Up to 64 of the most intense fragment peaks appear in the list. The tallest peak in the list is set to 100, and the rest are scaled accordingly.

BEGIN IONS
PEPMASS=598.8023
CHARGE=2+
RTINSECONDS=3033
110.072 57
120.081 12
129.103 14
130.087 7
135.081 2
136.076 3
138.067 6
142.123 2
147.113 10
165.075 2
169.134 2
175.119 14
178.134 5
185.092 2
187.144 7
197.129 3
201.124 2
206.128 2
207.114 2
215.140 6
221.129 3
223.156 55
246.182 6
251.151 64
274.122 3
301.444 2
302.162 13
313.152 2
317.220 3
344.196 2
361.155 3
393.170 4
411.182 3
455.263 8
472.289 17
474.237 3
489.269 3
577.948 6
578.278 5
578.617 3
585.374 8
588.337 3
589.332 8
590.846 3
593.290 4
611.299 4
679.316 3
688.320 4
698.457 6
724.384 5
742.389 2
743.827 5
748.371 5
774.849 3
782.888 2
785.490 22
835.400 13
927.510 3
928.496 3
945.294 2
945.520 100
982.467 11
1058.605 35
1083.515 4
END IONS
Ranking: {"LTFSC(+57.02)VGDGLK": 0.90}
PTMs: carbamidomethylation on C5 | Calculated monoisotopic mass: 1195.5907 Da | Precursor mass error: -0.6 ppm | Explained intensity: 16% | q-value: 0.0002 | Protein: Complement factor H like 4 precursor (cfhl4, E2FHP8) | Position in protein: 183-193 | Protein's organism: Danio rerio | Stretches of unproven order: G7-D8, G9-L10
Peak labels: 120.08 imm. F, 129.10 y1-H2O+, 130.09 y1-NH3+, 147.11 y1+, 187.14 a2+, 197.13 b2-H2O+, 215.14 b2+, 317.22 y3+, 344.20 b3-H2O+, 489.27 y5+, 588.34 y6+, 748.37 y7+, 835.40 y8+, 982.47 y9+, 1083.52 y10+
Probably mixed in: HLC(+57.02)SLLPSIR [z=2] - 175.12 y1+, 251.15 b2+, 411.18 b3+, 472.29 y4+, 585.37 y5+, 611.30 b5+, 698.46 y6+, 724.38 b6+, 785.49 y7+, 945.52 y8+, 1058.61 y9+

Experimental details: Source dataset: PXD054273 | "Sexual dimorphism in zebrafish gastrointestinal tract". The sample analysed here came from Danio rerio. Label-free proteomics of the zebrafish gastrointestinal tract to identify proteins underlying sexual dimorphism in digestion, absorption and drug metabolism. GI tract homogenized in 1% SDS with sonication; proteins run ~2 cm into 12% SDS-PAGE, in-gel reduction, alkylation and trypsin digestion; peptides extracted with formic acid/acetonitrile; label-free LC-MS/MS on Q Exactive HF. The sample: material: gastrointestinal tract. Peptides were generated by digestion with trypsin. MS/MS on Q Exactive HF, fragmentation by HCD.